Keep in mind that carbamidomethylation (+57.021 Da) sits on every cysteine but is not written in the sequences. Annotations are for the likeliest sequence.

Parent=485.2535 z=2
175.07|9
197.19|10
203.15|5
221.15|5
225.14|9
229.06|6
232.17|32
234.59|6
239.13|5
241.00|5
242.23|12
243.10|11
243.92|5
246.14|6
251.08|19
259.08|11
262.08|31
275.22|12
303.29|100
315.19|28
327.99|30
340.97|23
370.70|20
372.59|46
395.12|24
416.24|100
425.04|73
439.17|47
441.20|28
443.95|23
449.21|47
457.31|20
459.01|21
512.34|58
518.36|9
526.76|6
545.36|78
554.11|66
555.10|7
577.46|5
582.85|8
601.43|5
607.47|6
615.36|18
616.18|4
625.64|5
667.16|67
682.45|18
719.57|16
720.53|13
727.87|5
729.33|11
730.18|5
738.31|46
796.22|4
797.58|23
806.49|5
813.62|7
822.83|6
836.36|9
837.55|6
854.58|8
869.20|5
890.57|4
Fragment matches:
  175.07 y1
  232.17 y2
  241.00 b2
  303.29 y3
  416.24 y4
  425.04 b4
  545.36 y5
  554.11 b5
  555.10 b5+i
  667.16 b6
  729.33 y7
  730.18 y7+i
  738.31 b7
Candidates, best first: {"[-17.0265]-QEALEIAGR": "99%"}
Precursor mass error: -0.3 ppm | Matched intensity: 44% | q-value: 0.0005 | Protein: Translation initiation factor IF-3 (infC, P55872) | Residues whose order the peaks leave open: Q1-E2, A3-L4

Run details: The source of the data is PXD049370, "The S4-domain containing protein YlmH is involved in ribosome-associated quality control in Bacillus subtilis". The material is from Bacillus subtilis subsp. subtilis str. 168. FLAG-tagged protein pulled down with anti-FLAG M2 beads from LB-grown cells, SDS-PAGE, in-gel trypsin digestion, C18 cleanup; Easy-nLC 1200, 50 cm C18 column, 60 min gradient, Q Exactive Plus, HCD, label-free. Recorded for this sample: strain: 168; material: cells; medium: LB; extract: anti-FLAG affinity pull-down, in-gel tryptic digest. Enzymatic digestion was performed using trypsin. Spectrometer: Q Exactive Plus. Fragments were measured at unit resolution, so match them within 0.5 m/z.